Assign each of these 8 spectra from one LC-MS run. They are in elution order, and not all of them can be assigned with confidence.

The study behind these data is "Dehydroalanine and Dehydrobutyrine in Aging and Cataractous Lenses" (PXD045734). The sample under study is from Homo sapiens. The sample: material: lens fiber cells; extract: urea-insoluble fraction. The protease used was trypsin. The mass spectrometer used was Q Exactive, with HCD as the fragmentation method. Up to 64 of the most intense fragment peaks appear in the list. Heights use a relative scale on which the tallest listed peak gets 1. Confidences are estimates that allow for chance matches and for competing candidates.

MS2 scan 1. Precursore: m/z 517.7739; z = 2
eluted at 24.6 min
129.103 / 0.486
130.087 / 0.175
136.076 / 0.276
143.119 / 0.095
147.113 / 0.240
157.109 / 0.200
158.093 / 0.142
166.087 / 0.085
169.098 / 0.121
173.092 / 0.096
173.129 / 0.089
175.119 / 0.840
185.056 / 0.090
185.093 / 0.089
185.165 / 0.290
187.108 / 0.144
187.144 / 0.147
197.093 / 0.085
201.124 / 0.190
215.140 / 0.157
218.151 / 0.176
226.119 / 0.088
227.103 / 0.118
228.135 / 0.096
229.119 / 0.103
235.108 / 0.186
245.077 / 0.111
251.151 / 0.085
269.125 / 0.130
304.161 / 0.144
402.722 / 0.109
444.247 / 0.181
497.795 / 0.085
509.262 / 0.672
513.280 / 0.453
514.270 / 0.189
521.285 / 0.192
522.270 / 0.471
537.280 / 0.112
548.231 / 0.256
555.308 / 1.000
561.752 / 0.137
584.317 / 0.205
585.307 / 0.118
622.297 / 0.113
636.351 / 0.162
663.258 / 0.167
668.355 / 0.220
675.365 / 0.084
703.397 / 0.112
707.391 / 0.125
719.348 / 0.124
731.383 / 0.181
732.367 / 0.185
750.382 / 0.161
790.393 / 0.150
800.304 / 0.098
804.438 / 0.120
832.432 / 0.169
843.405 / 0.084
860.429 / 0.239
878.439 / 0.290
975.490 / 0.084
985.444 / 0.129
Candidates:
1. RQLDAFQ(deam)R 0.99
Matched intensity: 36%
Peak assignments:
175.119  y1
509.262  precursor-NH3(2+)
522.270  y4
513.280  b4
878.439  y7
860.429  b7
584.317  b5
157.109  y1-H2O
732.367  y6-H2O
731.383  b6
832.432  a7
750.382  y6
304.161  y2
158.093  y1-NH3
843.405  b7-NH3

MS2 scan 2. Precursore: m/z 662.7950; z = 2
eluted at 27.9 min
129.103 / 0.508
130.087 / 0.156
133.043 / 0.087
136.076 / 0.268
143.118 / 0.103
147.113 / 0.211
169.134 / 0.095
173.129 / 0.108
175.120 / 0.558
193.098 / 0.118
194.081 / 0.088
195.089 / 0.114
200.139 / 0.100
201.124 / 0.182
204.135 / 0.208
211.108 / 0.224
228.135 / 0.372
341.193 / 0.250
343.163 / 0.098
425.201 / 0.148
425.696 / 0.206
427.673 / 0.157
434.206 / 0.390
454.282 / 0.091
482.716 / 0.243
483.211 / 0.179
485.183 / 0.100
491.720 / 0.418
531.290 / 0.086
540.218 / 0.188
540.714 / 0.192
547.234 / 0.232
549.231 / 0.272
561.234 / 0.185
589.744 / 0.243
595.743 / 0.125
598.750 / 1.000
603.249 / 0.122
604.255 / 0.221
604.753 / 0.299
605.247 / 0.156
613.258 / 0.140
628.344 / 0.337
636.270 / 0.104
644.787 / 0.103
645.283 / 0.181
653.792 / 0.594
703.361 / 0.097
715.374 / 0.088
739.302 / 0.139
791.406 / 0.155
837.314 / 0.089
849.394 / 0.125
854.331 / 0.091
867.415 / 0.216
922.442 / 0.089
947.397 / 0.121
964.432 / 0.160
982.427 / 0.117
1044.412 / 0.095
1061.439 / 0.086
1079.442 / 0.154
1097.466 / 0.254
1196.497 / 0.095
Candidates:
1. VQDDFVEIHGK and a calcium ion in place of two protons (+37.947 Da), position not fixed by the fragments 0.90
Peak assignments:
653.792  precursor-H2O(2+)
129.103  y1-H2O
491.720  y8(2+)
434.206  y7(2+)
228.135  b2
604.753  y10-NH3(2+)
549.231  y9(2+)
1097.466  y9
341.193  y3
482.716  y8-H2O(2+)
589.744  b10(2+)
211.108  b2-NH3
604.255  y10-H2O(2+)
867.415  y7
147.113  y1
204.135  y2
425.696  y7-NH3(2+)
540.714  y9-NH3(2+)
561.234  b9(2+)
483.211  y8-NH3(2+)
964.432  y8-H2O
130.087  y1-NH3
1079.442  y9-H2O
425.201  y7-H2O(2+)
613.258  y10(2+)
849.394  y7-H2O
603.249  y5-H2O
982.427  y8
195.089  int. HG
200.139  a2
343.163  b3
454.282  y4

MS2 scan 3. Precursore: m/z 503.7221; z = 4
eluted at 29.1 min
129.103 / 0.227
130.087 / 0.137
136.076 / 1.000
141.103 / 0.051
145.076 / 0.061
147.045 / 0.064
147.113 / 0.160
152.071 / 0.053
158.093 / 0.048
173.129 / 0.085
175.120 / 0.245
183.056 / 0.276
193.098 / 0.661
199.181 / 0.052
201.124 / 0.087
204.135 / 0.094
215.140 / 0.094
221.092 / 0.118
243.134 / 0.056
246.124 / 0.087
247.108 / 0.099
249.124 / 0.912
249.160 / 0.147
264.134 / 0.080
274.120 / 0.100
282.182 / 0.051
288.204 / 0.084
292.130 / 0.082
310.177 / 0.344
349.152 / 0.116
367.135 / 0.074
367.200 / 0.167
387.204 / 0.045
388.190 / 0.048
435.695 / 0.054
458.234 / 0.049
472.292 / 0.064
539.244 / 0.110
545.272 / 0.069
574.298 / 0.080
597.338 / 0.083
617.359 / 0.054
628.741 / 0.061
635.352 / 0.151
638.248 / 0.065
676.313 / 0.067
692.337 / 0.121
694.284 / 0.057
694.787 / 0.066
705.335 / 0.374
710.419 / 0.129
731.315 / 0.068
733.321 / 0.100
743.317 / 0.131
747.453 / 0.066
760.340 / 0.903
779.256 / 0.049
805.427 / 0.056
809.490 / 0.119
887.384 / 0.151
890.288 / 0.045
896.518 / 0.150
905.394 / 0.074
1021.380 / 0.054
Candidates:
1. GYQYILEC(cam)DHH(cam)GGDYK 0.45
2. GYQYILEC(cam)DH(cam)HGGDYK 0.25
3. GYQYILEC(cam)DHHGGD(cam)YK 0.05
Peak assignments (best match):
136.076  immonium Y
193.098  a2
310.177  y2
129.103  y1-H2O
147.113  y1
887.384  y14-H2O(2+)
130.087  y1-NH3
221.092  b2
349.152  b3
539.244  y5
733.321  y6
694.787  y11(2+)+i
628.741  y10-H2O(2+)
694.284  y11(2+)
435.695  y7(2+)

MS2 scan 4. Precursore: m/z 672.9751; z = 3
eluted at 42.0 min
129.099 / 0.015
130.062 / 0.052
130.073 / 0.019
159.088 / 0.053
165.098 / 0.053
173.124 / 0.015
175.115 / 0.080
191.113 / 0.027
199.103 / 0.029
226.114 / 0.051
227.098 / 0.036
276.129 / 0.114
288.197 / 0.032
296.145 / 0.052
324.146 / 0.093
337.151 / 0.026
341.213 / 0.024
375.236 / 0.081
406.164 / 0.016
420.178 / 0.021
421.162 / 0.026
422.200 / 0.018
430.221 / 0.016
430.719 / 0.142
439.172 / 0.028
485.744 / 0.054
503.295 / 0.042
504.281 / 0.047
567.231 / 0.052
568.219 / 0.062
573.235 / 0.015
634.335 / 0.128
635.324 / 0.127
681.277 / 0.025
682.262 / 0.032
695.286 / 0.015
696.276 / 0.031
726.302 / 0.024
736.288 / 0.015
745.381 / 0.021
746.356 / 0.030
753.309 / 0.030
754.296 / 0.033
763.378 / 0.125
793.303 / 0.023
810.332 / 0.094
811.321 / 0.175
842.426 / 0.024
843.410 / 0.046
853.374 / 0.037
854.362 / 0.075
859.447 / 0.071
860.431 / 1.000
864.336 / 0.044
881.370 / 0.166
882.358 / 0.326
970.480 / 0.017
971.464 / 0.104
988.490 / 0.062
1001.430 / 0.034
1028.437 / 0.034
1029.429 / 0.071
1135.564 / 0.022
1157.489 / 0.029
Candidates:
1. HWN(deam)EWGAFQPQMQ(deam)SLR 0.80
2. HWN(deam)EWGAFQPQ(deam)MQSLR 0.20
Peak assignments (best match):
860.431  y7
882.358  b7
811.321  b6
430.719  y7(2+)
635.324  y5
763.378  y6
971.464  y8-NH3
324.146  b2
375.236  y3
854.362  a7
1029.429  b8
988.490  y8
568.219  b4
485.744  y8-H2O(2+)
296.145  a2
504.281  y4
843.410  y7-NH3
864.336  b7-H2O
1001.430  a8
754.296  b5
746.356  y6-NH3
1157.489  b9
439.172  b3
421.162  b3-H2O
726.302  a5
842.426  y7-H2O
793.303  b6-H2O
1135.564  y9
745.381  y6-H2O
422.200  y7-NH3(2+)
970.480  y8-H2O
406.164  b6(2+)
573.235  int. PQMQ(deam)S
736.288  b5-H2O

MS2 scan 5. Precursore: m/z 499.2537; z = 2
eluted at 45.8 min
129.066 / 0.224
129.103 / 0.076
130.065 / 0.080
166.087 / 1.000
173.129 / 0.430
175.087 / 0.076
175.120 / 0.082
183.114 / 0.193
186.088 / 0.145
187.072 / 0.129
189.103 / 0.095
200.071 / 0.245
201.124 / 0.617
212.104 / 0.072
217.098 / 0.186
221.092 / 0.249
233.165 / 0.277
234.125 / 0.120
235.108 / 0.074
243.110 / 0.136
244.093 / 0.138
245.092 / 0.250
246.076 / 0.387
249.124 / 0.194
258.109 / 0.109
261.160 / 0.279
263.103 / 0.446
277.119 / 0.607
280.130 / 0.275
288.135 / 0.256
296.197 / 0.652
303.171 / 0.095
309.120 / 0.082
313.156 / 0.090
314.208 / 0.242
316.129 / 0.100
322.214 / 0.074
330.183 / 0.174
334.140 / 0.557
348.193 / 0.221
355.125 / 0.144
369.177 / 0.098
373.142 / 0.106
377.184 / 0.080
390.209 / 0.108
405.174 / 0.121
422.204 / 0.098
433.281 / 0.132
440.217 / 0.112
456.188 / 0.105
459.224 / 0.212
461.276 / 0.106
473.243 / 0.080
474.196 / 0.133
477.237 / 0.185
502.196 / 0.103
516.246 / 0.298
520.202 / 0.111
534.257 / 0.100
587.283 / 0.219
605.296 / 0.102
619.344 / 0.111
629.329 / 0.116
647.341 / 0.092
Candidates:
1. ISLFEGANF 0.99
Matched intensity: 46%
Peak assignments:
166.087  y1
296.197  b3-H2O
201.124  b2
334.140  y3-NH3
263.103  y2-NH3
173.129  a2
280.130  y2
314.208  b3
348.193  int. SLF
183.114  b2-H2O
477.237  int. SLFE
330.183  int. SLF-H2O
243.110  int. GAN
433.281  a4
629.329  b6-H2O
520.202  y5-NH3
619.344  a6
258.109  int. EGA
461.276  b4
647.341  b6

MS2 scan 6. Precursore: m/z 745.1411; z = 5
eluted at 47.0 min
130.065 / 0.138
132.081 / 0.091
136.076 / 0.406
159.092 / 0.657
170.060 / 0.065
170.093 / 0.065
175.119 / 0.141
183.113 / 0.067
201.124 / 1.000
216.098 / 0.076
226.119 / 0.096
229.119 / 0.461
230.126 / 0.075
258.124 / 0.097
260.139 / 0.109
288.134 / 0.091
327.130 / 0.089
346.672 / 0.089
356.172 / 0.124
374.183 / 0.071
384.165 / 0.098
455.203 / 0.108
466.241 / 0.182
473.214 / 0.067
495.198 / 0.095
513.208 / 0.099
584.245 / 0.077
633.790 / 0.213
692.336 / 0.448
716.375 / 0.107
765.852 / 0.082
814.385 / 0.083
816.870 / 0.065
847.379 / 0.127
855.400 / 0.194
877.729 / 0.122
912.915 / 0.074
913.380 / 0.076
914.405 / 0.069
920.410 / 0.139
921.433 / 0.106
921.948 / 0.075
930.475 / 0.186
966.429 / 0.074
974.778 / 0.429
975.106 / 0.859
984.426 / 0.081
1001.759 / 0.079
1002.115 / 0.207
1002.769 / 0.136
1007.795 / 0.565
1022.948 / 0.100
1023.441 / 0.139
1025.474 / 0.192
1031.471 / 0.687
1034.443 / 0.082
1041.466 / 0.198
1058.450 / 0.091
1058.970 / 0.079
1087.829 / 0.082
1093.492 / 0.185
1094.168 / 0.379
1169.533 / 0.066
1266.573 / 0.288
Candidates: unknown

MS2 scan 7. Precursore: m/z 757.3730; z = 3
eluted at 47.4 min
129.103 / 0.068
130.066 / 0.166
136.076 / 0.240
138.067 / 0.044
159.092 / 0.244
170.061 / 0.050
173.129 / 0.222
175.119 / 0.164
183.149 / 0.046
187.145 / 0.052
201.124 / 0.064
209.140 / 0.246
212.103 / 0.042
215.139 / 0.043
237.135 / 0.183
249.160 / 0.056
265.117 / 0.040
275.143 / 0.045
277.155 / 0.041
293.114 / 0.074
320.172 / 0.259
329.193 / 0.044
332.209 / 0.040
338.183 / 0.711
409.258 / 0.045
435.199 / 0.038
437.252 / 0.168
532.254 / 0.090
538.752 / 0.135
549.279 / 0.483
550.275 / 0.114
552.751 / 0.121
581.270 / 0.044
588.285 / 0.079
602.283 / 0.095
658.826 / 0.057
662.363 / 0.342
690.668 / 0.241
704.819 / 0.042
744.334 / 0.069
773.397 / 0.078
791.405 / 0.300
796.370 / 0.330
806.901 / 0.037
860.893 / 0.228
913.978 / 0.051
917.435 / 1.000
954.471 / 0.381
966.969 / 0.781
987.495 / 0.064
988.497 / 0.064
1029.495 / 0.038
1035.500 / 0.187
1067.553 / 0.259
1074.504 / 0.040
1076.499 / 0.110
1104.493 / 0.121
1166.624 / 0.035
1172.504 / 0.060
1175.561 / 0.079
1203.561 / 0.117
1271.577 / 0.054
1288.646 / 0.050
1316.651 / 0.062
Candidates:
1. SLHVLEGC(cam)WVLYELPNYR plus a sodium ion in place of a proton (+21.982 Da), site not determined 0.90
Peak assignments:
917.435  y14(2+)
966.969  b16(2+)
338.183  b3
549.279  y4
954.471  y7
662.363  y5
791.405  y6
1067.553  y8
320.172  b3-H2O
209.140  int. HV-CO
159.092  immonium W
690.668  y16(3+)
136.076  immonium Y
860.893  y13(2+)
173.129  a2
1035.500  y16(2+)
237.135  int. HV
437.252  b4
175.119  y1
1104.493  b9
552.751  b9(2+)
1203.561  b10
1076.499  a9
602.283  b10(2+)
532.254  y4-NH3
1175.561  a10
773.397  y6-H2O
293.114  int. YE
201.124  b2
1316.651  b11
658.826  b11(2+)
249.160  int. LY-CO
1288.646  a11
409.258  a4
275.143  y4(2+)
212.103  int. PN
277.155  int. LY
265.117  int. LE(na)
435.199  y3-NH3
1166.624  y9

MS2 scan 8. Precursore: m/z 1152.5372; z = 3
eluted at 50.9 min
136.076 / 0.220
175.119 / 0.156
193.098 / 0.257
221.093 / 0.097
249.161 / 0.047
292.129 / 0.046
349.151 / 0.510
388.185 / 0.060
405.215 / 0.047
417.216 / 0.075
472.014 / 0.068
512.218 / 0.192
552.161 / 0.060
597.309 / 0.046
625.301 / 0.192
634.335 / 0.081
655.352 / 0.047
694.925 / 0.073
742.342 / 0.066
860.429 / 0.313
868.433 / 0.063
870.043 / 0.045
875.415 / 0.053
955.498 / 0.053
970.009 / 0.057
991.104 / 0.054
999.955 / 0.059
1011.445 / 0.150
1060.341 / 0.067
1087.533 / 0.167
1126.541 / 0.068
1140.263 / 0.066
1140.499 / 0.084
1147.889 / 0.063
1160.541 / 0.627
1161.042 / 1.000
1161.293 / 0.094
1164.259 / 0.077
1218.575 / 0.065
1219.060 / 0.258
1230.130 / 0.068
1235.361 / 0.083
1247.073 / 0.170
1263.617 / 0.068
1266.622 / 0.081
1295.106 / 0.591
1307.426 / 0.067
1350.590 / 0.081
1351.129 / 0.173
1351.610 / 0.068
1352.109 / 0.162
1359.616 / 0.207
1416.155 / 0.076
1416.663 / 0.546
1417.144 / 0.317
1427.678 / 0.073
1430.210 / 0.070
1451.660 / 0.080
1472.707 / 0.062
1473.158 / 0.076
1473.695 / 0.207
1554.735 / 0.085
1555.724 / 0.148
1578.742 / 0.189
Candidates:
1. GYQYLLEPGDFRHWN(deam)EWGAFQPQ(deam)MQSLR 0.80
Peak assignments:
1161.042  b19(2+)
1160.541  y18(2+)
1295.106  y21(2+)
349.151  b3
860.429  y7
193.098  a2
136.076  immonium Y
1359.616  y22(2+)
512.218  b4
625.301  b5
1578.742  y13
175.119  y1
221.093  b2
634.335  y5
1416.155  y23(2+)
1263.617  y11
1472.707  y24(2+)
999.955  y16-H2O(2+)
405.215  int. QYL
597.309  a5
292.129  int. YQ